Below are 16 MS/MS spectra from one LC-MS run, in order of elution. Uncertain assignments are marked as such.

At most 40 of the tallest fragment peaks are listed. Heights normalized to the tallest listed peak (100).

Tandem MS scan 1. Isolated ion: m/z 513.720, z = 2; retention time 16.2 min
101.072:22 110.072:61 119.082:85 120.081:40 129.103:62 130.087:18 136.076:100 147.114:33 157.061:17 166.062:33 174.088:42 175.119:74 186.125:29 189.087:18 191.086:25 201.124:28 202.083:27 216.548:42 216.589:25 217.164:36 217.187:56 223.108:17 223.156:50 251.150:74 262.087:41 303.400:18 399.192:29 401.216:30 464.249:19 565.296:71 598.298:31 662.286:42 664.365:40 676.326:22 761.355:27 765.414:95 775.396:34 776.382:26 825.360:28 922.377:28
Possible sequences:
* NSYM[+15.9949]NPER (prob. 98%)
Chemical formula: C41H63N13O16S
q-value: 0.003
Protein's organism: Mus musculus
Fragment ions: [(175.119, "y1"), (401.216, "y3"), (662.286, "y5"), (825.360, "y6"), (202.083, "b2"), (598.298, "y5-CH4SO"), (761.355, "y6-CH4SO"), (174.088, "a2"), (136.076, "Imm-Y")]

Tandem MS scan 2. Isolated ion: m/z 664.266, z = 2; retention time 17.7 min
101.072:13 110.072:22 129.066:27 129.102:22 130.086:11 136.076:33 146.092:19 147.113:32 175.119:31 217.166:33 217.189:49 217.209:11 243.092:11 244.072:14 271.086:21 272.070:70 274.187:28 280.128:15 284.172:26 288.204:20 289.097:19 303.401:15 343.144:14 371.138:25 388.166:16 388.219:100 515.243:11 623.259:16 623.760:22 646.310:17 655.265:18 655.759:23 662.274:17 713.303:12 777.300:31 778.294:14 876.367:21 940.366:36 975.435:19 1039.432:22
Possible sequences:
* QC[+57.0215]VYDM[+15.9949]C[+57.0215]AHK (prob. 99%)
Chemical formula: C53H82N16O18S3
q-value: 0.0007
Protein's organism: Mus musculus
Fragment ions: [(147.113, "y1"), (284.172, "y2"), (515.243, "y4"), (662.274, "y5"), (777.300, "y6"), (940.366, "y7"), (1039.432, "y8"), (289.097, "b2"), (388.166, "b3"), (129.102, "y1-H2O"), (130.086, "y1-NH3"), (713.303, "y6-CH4SO"), (876.367, "y7-CH4SO"), (975.435, "y8-CH4SO"), (271.086, "b2-H2O"), (272.070, "b2-NH3"), (371.138, "b3-NH3"), (101.072, "a1"), (655.265, "precursor-H2O^2"), (655.759, "precursor-NH3^2"), (110.072, "Imm-H"), (136.076, "Imm-Y")]

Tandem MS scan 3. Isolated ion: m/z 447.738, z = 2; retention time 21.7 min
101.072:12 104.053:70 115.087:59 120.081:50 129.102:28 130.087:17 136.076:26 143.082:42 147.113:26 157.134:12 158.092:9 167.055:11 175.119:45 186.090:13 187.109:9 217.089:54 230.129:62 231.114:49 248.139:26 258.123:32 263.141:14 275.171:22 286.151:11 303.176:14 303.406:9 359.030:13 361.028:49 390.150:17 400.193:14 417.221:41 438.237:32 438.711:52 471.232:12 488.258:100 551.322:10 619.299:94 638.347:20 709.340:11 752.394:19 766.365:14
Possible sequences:
* AANSIYGAK (prob. 99%)
Chemical formula: C39H63N11O13
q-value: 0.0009
Fragment ions: [(147.113, "y1"), (275.171, "y3"), (438.237, "y4"), (551.322, "y5"), (638.347, "y6"), (752.394, "y7"), (143.082, "b2"), (129.102, "y1-H2O"), (130.087, "y1-NH3"), (115.087, "a2"), (136.076, "Imm-Y")]

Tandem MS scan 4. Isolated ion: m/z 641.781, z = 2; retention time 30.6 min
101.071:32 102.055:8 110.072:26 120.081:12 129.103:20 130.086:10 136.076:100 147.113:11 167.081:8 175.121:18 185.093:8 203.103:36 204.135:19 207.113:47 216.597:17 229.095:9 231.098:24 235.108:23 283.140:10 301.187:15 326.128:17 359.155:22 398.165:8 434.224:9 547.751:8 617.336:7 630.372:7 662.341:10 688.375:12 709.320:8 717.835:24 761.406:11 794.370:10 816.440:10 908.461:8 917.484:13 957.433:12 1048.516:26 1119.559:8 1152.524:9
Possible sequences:
* MGHYADQFEGK (prob. 99%)
Chemical formula: C56H79N15O18S
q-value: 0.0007
Protein's organism: Mus musculus
Fragment ions: [(147.113, "y1"), (204.135, "y2"), (794.370, "y7"), (957.433, "y8"), (547.751, "y9^2"), (326.128, "b3"), (129.103, "y1-H2O"), (130.086, "y1-NH3"), (101.071, "Imm-Q"), (102.055, "Imm-E"), (110.072, "Imm-H"), (120.081, "Imm-F"), (136.076, "Imm-Y")]
Likely also present: TTYTQATQNVR, 2+, precursor 641.83. Ions: y1 175.121, b2 203.103, y5 617.336, y6 688.375, y7 816.440, y8 917.484

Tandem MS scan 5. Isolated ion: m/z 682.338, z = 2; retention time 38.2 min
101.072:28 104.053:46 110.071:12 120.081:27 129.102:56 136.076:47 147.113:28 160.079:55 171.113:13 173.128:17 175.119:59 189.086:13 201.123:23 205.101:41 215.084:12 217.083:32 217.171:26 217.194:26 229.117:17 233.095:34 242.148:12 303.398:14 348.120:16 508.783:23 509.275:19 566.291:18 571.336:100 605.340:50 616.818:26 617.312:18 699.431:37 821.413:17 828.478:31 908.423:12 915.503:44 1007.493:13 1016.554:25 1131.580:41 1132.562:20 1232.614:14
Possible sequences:
* MTDTSEKPLWR (prob. 99%)
Chemical formula: C59H94N16O19S
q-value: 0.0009
Fragment ions: [(175.119, "y1"), (571.336, "y4"), (699.431, "y5"), (828.478, "y6"), (915.503, "y7"), (1016.554, "y8"), (508.783, "y8^2"), (1131.580, "y9"), (566.291, "y9^2"), (616.818, "y10^2"), (233.095, "b2"), (348.120, "b3"), (215.084, "b2-H2O"), (205.101, "a2"), (189.086, "int TS"), (217.083, "int TD"), (104.053, "Imm-M")]

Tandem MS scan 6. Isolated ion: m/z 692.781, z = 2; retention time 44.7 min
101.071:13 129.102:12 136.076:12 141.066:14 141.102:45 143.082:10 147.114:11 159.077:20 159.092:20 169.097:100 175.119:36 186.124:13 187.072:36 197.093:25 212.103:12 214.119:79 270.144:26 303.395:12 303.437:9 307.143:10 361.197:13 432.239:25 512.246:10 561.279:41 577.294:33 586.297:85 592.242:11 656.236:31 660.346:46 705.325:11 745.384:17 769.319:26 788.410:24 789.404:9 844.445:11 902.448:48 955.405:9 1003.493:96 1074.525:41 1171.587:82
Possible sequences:
* GEENWLSDM[+15.9949]C[+57.0215]K (prob. 90%)
Chemical formula: C56H85N15O22S2
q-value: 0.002
Fragment ions: [(147.114, "y1"), (307.143, "y2"), (656.236, "y5"), (769.319, "y6"), (955.405, "y7"), (187.072, "b2"), (129.102, "y1-H2O"), (592.242, "y5-CH4SO"), (705.325, "y6-CH4SO"), (159.077, "a2"), (159.092, "Imm-W")]

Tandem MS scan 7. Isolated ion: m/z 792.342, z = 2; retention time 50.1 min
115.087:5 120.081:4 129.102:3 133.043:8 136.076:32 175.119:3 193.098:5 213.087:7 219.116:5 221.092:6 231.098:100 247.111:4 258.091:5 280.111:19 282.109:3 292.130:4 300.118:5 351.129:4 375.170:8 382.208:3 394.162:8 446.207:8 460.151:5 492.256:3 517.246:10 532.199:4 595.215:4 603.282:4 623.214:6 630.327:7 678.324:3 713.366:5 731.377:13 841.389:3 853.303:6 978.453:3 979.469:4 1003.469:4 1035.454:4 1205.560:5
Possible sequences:
* M[+15.9949]VQAALTPDSC[+57.0215]YPD (prob. 99%)
Chemical formula: C66H102N16O25S2
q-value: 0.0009
Protein's organism: Mus musculus
Fragment ions: [(231.098, "y2"), (394.162, "y3"), (853.303, "y7"), (247.111, "b2"), (375.170, "b3"), (446.207, "b4"), (517.246, "b5"), (630.327, "b6"), (731.377, "b7"), (213.087, "y2-H2O"), (623.214, "y5-H2O"), (382.208, "b4-CH4SO"), (713.366, "b7-H2O"), (219.116, "a2"), (282.109, "int PDS-H2O"), (300.118, "int PDS"), (460.151, "int PDSC[+57.0215]"), (133.043, "Imm-C(cam)"), (136.076, "Imm-Y")]

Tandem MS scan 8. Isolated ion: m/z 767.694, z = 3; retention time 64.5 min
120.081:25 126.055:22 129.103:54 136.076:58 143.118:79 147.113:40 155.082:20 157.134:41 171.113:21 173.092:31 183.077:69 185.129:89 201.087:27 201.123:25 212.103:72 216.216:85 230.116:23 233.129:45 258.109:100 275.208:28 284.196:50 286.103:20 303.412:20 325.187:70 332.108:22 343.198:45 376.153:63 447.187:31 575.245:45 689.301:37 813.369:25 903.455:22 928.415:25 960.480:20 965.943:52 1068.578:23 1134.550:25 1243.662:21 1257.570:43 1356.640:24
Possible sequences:
* EAGIPYDAQVTDIDYMEDKK (prob. 90%)
Chemical formula: C100H153N23O37S
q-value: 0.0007
Protein's organism: Mus musculus
Fragment ions: [(147.113, "y1"), (275.208, "y2"), (928.415, "y7"), (1257.570, "y10"), (1356.640, "y11"), (965.943, "y16^2"), (201.087, "b2"), (258.109, "b3"), (129.103, "y1-H2O"), (183.077, "b2-H2O"), (173.092, "a2"), (230.116, "a3"), (376.153, "int PYD"), (447.187, "int PYDA"), (575.245, "int PYDAQ"), (136.076, "Imm-Y")]

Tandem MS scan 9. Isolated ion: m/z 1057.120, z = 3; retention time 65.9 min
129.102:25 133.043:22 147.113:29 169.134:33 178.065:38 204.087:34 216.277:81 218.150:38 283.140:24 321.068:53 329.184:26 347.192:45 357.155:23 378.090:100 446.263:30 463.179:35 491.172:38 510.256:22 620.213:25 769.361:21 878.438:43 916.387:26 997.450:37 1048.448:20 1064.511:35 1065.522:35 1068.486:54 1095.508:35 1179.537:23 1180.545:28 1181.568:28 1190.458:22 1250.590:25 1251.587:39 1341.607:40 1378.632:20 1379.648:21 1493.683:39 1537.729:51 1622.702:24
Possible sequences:
* APGSSLGC[+57.0215]GEGC[+57.0215]GPQGC[+57.0215]PVC[+57.0215]LAEETQAYEK (prob. 85%)
Chemical formula: C128H201N37O49S4
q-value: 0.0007
Protein's organism: Mus musculus
Fragment ions: [(147.113, "y1"), (510.256, "y4"), (997.450, "y8"), (1068.486, "y9"), (1181.568, "y10"), (1341.607, "y11"), (1537.729, "y13"), (769.361, "y13^2"), (916.387, "b10"), (1190.458, "b13"), (129.102, "y1-H2O"), (283.140, "int GPQ"), (133.043, "Imm-C(cam)")]
Likely also present: C[+57.0215]C[+57.0215]GLENGAADWGNNFVEAK, 2+, precursor 1056.45. Ions: y2 218.150, b2 321.068, y3 347.192, b3 378.090, y4 446.263, b4 491.172, b5 620.213, y8 878.438, y9 1064.511, y10 1179.537, y11 1250.590, y13 1378.632

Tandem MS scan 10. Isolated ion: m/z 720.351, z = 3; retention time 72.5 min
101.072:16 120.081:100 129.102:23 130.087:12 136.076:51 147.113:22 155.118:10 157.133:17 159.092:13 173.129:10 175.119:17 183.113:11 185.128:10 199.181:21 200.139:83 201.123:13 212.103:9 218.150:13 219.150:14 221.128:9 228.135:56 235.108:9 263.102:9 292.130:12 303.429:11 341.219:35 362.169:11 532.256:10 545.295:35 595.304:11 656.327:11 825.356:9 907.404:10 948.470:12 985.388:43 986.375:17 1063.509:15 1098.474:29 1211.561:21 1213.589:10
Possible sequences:
* ALYQTEAFTADFQQPTEAK (prob. 90%)
Chemical formula: C97H143N23O33
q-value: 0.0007
Protein's organism: Mus musculus
Fragment ions: [(147.113, "y1"), (218.150, "y2"), (545.295, "y5"), (948.470, "y8"), (1063.509, "y9"), (532.256, "y9^2"), (185.128, "b2"), (1211.561, "b11"), (129.102, "y1-H2O"), (130.087, "y1-NH3"), (200.139, "y2-H2O"), (201.123, "y2-NH3"), (656.327, "y6-NH3"), (157.133, "a2"), (235.108, "int DF-CO"), (263.102, "int DF"), (292.130, "int YQ"), (101.072, "Imm-Q"), (120.081, "Imm-F"), (136.076, "Imm-Y")]

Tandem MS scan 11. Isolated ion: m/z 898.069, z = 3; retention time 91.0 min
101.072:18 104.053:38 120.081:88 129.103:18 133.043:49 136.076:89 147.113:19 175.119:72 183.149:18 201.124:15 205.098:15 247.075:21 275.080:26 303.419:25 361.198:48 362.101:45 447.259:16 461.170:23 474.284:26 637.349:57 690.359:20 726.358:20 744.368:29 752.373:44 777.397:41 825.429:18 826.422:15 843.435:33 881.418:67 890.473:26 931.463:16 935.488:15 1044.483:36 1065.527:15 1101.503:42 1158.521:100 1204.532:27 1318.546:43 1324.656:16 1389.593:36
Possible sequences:
* FGQGSGPIVMDDVAC[+57.0215]GGYEDYLWR (prob. 99%)
Chemical formula: C119H170N30O38S2
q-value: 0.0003
Protein's organism: Mus musculus
Fragment ions: [(175.119, "y1"), (361.198, "y2"), (474.284, "y3"), (637.349, "y4"), (752.373, "y5"), (881.418, "y6"), (1044.483, "y7"), (1101.503, "y8"), (1158.521, "y9"), (1318.546, "y10"), (1389.593, "y11"), (205.098, "b2"), (744.368, "b8"), (843.435, "b9"), (1204.532, "b12"), (726.358, "b8-H2O"), (825.429, "b9-H2O"), (826.422, "b9-NH3"), (247.075, "int MD"), (275.080, "int C[+57.0215]GG"), (362.101, "int MDD"), (461.170, "int VMDD"), (101.072, "Imm-Q"), (104.053, "Imm-M"), (120.081, "Imm-F"), (133.043, "Imm-C(cam)"), (136.076, "Imm-Y")]

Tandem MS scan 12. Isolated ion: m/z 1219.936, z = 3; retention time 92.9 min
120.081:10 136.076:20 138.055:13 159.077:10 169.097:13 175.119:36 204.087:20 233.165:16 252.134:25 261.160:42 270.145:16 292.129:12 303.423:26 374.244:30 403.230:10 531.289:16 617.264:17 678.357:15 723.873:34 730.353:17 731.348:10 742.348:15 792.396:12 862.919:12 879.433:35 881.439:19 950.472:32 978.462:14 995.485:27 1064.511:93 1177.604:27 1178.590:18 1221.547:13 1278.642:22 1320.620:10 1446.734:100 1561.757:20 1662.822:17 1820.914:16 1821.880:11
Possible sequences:
* FLLYTNENPNNYQIISATDPATINASNFQLDR (prob. 99%)
Chemical formula: C162H245N43O54
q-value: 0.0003
Protein's organism: Mus musculus
Fragment ions: [(175.119, "y1"), (403.230, "y3"), (531.289, "y4"), (678.357, "y5"), (792.396, "y6"), (879.433, "y7"), (950.472, "y8"), (1064.511, "y9"), (1177.604, "y10"), (1278.642, "y11"), (1446.734, "y13"), (723.873, "y13^2"), (1561.757, "y14"), (1662.822, "y15"), (261.160, "b2"), (374.244, "b3"), (881.439, "b7"), (995.485, "b8"), (1320.620, "b11"), (978.462, "b8-NH3"), (233.165, "a2"), (159.077, "int SA"), (169.097, "int PA"), (252.134, "int PAT-H2O"), (270.145, "int PAT"), (292.129, "int YQ"), (617.264, "int PNNYQ"), (730.353, "int PNNYQI"), (120.081, "Imm-F"), (136.076, "Imm-Y")]

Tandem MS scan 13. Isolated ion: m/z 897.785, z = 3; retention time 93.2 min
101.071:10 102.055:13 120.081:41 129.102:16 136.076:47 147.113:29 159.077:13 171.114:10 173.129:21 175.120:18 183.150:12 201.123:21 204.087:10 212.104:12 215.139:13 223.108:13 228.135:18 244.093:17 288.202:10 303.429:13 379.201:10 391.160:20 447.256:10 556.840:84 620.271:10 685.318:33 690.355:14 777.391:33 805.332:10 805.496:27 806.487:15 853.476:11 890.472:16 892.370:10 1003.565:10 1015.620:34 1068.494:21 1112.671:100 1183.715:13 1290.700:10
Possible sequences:
* ASADFQNASPMTGTEAPPLPTFSLLK (prob. 90%)
Chemical formula: C120H187N29O39S
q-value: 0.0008
Protein's organism: Mus musculus
Fragment ions: [(147.113, "y1"), (805.496, "y7"), (1015.620, "y9"), (1112.671, "y10"), (556.840, "y10^2"), (1183.715, "y11"), (159.077, "b2"), (620.271, "b6"), (892.370, "b9"), (129.102, "y1-H2O"), (212.104, "b3-H2O"), (173.129, "int SL-CO"), (201.123, "int SL"), (391.160, "int DFQ"), (101.071, "Imm-Q"), (102.055, "Imm-E"), (120.081, "Imm-F")]

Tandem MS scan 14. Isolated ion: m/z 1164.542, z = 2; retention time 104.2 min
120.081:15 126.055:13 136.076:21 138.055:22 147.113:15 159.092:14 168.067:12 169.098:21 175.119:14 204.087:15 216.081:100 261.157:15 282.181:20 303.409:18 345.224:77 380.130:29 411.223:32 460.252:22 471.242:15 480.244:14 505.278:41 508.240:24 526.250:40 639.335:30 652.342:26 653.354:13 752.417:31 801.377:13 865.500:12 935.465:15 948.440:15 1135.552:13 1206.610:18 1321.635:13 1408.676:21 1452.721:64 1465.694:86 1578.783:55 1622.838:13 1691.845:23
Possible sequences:
* TMM[+15.9949]YYGLPFIQEADFPFNK (prob. 65%)
* TM[+15.9949]MYYGLPFIQEADFPFNK (prob. 25%)
The peaks do not settle the modification site.
Protein's organism: Mus musculus
Fragment ions for the leading candidate: [(147.113, "y1"), (261.157, "y2"), (505.278, "y4"), (652.342, "y5"), (1452.721, "y12"), (1622.838, "y14"), (380.130, "b3"), (120.081, "Imm-F"), (136.076, "Imm-Y")]

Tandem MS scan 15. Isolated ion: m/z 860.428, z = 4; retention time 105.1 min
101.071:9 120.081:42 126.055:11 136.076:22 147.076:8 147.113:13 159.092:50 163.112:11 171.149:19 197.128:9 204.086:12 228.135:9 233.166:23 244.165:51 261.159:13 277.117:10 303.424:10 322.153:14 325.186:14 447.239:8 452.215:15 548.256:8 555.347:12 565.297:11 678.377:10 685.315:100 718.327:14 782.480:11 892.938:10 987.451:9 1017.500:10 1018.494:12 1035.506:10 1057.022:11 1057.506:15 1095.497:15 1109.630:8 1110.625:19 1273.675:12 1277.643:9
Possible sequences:
* SAQLGDAVQLAC[+57.0215]LPPAGEILPNGAPC[+57.0215]YISGWGR (prob. 60%)
Fragment ions: [(1095.497, "y9"), (548.256, "y9^2"), (101.071, "Imm-Q"), (136.076, "Imm-Y"), (159.092, "Imm-W")]
Likely also present: FIWYNNVINPTLPK, 2+, precursor 859.97. Ions: y1 147.113, y2 244.165, b2 261.159, b3 447.239, y5 555.347, y7 782.480, y10 1109.630

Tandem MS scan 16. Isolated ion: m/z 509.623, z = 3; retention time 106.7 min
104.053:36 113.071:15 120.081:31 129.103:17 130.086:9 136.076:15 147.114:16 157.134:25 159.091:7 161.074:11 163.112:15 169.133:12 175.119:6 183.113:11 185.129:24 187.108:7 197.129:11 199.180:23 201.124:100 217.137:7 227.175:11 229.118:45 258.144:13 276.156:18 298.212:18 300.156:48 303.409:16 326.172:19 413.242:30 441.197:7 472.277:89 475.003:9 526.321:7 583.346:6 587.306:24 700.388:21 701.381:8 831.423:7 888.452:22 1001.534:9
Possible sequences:
* DLAILLGMLDPVEK (prob. 99%)
Chemical formula: C69H119N15O21S
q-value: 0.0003
Protein's organism: Mus musculus
Fragment ions: [(147.114, "y1"), (276.156, "y2"), (472.277, "y4"), (587.306, "y5"), (700.388, "y6"), (831.423, "y7"), (888.452, "y8"), (1001.534, "y9"), (229.118, "b2"), (300.156, "b3"), (413.242, "b4"), (526.321, "b5"), (129.103, "y1-H2O"), (130.086, "y1-NH3"), (258.144, "y2-H2O"), (201.124, "a2"), (157.134, "int LA-CO"), (169.133, "int PV-CO"), (185.129, "int LA"), (197.129, "int PV"), (199.180, "int IL-CO"), (227.175, "int IL"), (298.212, "int LAI"), (326.172, "int LDP"), (441.197, "int DPVE"), (104.053, "Imm-M")]

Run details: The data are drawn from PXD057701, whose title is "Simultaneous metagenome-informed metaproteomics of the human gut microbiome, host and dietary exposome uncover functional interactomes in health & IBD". Species listed for the study: Homo sapiens and Mus musculus. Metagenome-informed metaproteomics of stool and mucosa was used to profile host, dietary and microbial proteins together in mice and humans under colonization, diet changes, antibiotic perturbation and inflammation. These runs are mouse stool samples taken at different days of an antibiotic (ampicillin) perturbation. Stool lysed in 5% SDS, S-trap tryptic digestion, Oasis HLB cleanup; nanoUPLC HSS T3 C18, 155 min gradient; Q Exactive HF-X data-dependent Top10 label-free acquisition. Peptides were generated by digestion with trypsin. Dissociation method: HCD.